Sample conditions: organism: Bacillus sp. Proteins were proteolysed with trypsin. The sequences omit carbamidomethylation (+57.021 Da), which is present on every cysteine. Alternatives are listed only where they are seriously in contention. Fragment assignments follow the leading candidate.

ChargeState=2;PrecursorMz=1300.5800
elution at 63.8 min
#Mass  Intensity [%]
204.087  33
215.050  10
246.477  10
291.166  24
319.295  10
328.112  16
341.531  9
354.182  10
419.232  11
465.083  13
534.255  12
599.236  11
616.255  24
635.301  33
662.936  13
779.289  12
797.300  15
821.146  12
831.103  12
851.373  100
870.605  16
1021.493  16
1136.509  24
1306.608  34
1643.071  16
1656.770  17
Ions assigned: y(3) = 291.166, b(3)-H2O = 328.112, y(4) = 419.232, y(5) = 534.255, b(6)-NH3 = 599.236, b(6) = 616.255, y(6) = 635.301, y(8) = 851.373, y(10) = 1021.493, y(11) = 1136.509, y(13) = 1306.608
Candidate peptides:
* DTEGNVTDIAYDGLDAVSETDQSGK | 0.90
Modifications: none; Chemical formula: C106H166N28O48; Explained intensity: 59%; Cleavages seen: 9 of 24; Order not shown by the fragments: D1-V6, T7-D12, G13-L14, A16-V17, S18-E19, S23-K25